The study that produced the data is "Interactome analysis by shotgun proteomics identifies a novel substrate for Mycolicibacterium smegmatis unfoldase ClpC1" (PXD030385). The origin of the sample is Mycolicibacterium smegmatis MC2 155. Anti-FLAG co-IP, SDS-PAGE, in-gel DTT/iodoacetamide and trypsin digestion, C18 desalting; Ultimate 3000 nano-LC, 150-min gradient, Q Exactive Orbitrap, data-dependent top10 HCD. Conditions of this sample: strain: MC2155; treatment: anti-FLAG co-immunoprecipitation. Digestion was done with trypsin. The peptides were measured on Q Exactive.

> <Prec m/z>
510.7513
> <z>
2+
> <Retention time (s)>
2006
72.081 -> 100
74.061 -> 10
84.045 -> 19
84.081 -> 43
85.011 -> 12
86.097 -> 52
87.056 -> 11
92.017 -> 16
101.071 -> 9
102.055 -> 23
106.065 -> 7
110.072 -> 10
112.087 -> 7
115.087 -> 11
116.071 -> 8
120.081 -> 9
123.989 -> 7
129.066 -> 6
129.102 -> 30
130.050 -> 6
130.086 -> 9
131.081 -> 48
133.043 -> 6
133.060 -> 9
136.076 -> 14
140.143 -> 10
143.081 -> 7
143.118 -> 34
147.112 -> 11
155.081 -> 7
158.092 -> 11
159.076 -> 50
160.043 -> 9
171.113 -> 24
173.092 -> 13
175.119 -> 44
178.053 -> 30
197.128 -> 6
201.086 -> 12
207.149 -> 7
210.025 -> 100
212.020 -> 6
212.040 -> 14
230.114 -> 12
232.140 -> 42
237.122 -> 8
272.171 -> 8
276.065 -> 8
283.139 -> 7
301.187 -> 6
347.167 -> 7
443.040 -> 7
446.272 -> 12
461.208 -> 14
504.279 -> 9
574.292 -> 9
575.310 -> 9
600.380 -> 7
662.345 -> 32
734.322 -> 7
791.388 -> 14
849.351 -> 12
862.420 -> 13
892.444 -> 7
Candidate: SAAESESLAR
Estimated probability: 0.99
Formula: C40H69N13O18 | Error: -0.3 ppm | Source protein: Glycerol kinase (glpK, I7FVN6) | Observed mass: 1019.488 Da | Order not fixed by the main ion series: S1-A2, S7-A9
Peak labels:
m/z 175.119: y1
m/z 446.272: y4
m/z 575.310: y5
m/z 662.345: y6
m/z 791.388: y7
m/z 862.420: y8
m/z 159.076: b2
m/z 230.114: b3
m/z 158.092: y1-17
m/z 131.081: a2
m/z 84.045: E-18 immonium
m/z 86.097: L/I immonium
m/z 102.055: E immonium
m/z 112.087: R-17 immonium